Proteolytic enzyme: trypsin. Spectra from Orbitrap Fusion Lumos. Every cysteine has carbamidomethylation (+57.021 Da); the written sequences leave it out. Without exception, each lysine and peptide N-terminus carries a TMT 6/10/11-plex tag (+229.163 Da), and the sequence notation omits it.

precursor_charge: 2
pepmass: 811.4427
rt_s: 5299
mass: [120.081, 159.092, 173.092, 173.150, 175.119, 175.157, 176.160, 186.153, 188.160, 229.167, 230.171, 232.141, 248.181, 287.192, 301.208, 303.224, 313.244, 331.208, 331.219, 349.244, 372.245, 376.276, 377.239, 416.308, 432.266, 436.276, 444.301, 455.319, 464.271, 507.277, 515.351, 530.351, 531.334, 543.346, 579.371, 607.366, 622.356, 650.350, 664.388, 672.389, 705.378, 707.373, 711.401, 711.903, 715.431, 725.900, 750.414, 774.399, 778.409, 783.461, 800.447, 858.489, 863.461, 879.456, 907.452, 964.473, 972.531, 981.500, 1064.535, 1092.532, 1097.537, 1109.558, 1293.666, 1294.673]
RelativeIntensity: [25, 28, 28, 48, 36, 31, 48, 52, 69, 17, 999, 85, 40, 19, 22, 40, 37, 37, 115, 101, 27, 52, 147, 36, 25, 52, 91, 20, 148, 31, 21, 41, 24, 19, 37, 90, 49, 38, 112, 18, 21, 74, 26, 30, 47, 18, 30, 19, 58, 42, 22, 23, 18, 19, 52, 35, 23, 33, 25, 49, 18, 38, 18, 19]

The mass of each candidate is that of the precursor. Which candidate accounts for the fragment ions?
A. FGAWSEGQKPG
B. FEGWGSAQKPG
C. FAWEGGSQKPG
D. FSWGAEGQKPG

Option D. Matched b and y ions stand at 8 for A, 5 for B, 5 for C and 12 for D.

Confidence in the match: 0.99
Peak identities: 230.171 is tag ion, 464.271 is b2, 377.239 is b1, 349.244 is a1, 707.373 is b4, 778.409 is b5, 436.276 is a2, 907.452 is b6, 622.356 is a3, 1092.532 is b8, 715.431 is y5, 530.351 is y3, 650.350 is b3, 964.473 is b7, 750.414 is a5, 173.092 is y2, 159.092 is imm. W, 120.081 is imm. F, 1064.535 is a8, 972.531 is y8, 879.456 is a6, 543.346 is int GQK, 672.389 is int EGQK